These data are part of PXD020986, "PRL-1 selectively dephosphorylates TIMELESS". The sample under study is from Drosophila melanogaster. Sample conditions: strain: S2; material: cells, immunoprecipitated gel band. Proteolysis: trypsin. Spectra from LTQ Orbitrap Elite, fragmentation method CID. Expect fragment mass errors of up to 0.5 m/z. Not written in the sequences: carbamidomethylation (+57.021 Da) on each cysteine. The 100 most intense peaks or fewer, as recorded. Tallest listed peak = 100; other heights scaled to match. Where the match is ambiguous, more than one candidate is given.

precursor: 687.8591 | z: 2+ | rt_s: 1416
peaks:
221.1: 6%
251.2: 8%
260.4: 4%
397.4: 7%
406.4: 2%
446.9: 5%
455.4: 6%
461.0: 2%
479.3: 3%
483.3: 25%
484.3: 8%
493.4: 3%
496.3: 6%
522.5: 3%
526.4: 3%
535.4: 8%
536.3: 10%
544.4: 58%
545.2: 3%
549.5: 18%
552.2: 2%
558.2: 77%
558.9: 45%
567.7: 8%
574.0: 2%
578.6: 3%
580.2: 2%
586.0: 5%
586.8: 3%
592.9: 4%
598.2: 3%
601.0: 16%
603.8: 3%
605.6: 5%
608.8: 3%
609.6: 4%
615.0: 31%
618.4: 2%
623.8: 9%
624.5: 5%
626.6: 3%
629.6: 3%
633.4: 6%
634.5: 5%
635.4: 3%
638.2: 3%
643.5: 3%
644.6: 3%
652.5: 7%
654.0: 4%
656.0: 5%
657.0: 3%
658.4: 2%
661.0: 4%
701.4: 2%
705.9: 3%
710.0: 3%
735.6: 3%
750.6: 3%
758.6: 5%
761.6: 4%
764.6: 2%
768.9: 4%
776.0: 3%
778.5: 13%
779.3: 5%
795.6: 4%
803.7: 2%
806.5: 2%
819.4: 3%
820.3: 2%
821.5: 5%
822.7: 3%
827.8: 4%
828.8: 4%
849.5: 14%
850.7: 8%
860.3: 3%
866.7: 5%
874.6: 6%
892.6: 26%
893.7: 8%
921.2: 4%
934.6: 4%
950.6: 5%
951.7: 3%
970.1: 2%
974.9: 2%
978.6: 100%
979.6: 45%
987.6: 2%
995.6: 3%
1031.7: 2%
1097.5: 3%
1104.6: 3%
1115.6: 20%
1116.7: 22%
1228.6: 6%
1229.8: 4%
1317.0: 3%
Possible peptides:
1) (pyro)-QGGTRPPTAEHLK	0.99
Formula: C59H95N19O19 | Calculated mass: 1373.7052 Da | Precursor error: -1.1 ppm | Intensity explained: 52% | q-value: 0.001 | Source protein: Methylcytosine dioxygenase TET (Tet, M9NEY8) | Neutral mass: 1373.704 Da | Order not shown by the fragments: Q1-R5, P7-T8
Identified fragments:
260.4	y2
397.4	y3
526.4	y4
795.6	y7
892.6	y8
483.3	b5
778.5	b8
849.5	b9
978.6	b10
1115.6	b11
558.2	b11²⁺
615.0	b12²⁺
874.6	y8-H2O
1097.5	b11-H2O
549.5	b11-H2O²⁺
455.4	a5
821.5	a9
950.6	a10
484.3	b5 M+1
779.3	b8 M+1
850.7	b9 M+1
893.7	y8 M+1
979.6	b10 M+1